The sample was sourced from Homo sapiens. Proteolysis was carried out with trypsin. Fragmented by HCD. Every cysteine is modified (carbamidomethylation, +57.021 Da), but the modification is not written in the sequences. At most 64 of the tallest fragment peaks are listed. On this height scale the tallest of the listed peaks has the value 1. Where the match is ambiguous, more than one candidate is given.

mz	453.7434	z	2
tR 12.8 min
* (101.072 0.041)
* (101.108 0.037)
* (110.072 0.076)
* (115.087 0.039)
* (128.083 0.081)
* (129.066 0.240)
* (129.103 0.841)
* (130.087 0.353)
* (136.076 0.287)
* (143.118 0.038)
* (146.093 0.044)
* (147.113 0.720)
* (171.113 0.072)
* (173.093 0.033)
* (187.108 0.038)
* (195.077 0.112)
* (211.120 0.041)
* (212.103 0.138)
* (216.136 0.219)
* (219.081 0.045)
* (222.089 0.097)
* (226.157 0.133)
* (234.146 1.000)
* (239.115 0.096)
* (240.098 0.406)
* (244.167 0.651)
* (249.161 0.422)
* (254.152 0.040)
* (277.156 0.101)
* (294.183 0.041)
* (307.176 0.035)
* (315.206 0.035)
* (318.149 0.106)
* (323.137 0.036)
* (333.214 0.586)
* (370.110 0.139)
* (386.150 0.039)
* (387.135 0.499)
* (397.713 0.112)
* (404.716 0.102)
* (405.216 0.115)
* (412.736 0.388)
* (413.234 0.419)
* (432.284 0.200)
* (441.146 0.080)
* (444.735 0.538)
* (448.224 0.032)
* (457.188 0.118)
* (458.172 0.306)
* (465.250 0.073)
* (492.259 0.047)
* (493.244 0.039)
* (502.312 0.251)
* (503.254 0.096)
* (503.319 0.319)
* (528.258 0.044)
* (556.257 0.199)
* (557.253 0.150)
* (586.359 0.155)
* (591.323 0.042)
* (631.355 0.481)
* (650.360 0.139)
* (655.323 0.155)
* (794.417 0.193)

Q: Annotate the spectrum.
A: 147.113: y1 | 234.146: y2 | 333.214: y3 | 432.284: y4 | 503.319: y5 | 650.360: y6 | 129.103: y1-H2O | 130.087: y1-NH3 | 216.136: y2-H2O | 315.206: y3-H2O | 586.359: y6-CH4SO | 239.115: b2-H2O | 240.098: b2-NH3 | 386.150: b3-H2O | 387.135: b3-NH3 | 457.188: b4-H2O | 458.172: b4-NH3 | 556.257: b5-H2O | 655.323: b6-H2O | 101.072: a1 | 444.735: prec-H2O++ | 143.118: AV-CO internal | 171.113: AV internal | 187.108: VS internal | 219.081: M(ox)A internal | 318.149: M(ox)AV internal | 101.108: immonium K

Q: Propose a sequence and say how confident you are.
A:
#1 QQM(ox)AVVSK: near certain

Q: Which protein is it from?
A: Aminomethyltransferase, mitochondrial (AMT, P48728), residues 384 to 391.

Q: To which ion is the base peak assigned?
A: That's y2 at m/z 234.146, in other words the last 2 residues (SK), charge 1+.